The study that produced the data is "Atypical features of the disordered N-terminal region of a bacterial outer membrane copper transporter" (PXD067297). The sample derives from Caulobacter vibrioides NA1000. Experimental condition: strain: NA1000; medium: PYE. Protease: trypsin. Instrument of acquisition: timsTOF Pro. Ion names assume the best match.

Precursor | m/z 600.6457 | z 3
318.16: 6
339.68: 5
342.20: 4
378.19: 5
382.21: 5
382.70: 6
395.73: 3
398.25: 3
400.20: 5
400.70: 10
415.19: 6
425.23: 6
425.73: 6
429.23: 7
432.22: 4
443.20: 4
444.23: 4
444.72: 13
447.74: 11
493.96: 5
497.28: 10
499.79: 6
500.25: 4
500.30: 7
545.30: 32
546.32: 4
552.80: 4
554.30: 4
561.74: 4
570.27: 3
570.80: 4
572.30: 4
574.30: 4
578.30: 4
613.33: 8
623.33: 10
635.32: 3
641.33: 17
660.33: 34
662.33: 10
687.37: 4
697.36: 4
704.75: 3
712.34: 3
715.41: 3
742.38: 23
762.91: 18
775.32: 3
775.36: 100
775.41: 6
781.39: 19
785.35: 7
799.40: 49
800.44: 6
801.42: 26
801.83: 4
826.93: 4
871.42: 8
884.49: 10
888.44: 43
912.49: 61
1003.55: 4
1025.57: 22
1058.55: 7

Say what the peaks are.
775.36 y6, 912.49 b10, 799.40 b9, 888.44 y7, 660.33 y5, 545.30 y4, 742.38 b8, 1025.57 b11, 781.39 b9-H2O, 762.91 b15^2, 641.33 b7, 444.72 y7^2, 447.74 b10-H2O^2, 884.49 a10, 497.28 b5, 623.33 b7-H2O, 871.42 y7-NH3, 1058.55 y9, 415.19 y3-NH3, 400.20 b9^2, 570.80 b12^2, 500.25 internal-DDLR, 432.22 y3, 342.20 internal-LID, 554.30 b6, 826.93 b16^2, 398.25 internal-LRQ

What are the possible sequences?
RPGSVGSTGLIDDLRQE
Certainty: firm, 99%